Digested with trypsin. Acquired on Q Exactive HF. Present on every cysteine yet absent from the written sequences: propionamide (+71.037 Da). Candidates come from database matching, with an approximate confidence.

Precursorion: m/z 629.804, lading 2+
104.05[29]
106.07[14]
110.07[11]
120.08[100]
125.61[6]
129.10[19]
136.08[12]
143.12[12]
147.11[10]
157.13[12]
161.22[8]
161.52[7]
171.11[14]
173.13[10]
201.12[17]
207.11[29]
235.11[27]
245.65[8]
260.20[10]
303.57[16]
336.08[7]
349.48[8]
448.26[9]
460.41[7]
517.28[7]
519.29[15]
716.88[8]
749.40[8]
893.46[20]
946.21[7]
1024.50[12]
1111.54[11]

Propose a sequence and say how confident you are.
FSMGSMVAGMLK - near certain, 99%

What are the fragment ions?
[(104.05, "imm(M)"), (120.08, "imm(F)"), (129.10, "y1-H2O"), (143.12, "internal VA-CO"), (147.11, "y1"), (171.11, "internal VA"), (207.11, "a2"), (235.11, "b2"), (260.20, "y2"), (448.26, "y4"), (519.29, "y5"), (749.40, "y7"), (893.46, "y9"), (1024.50, "y10"), (1111.54, "y11")]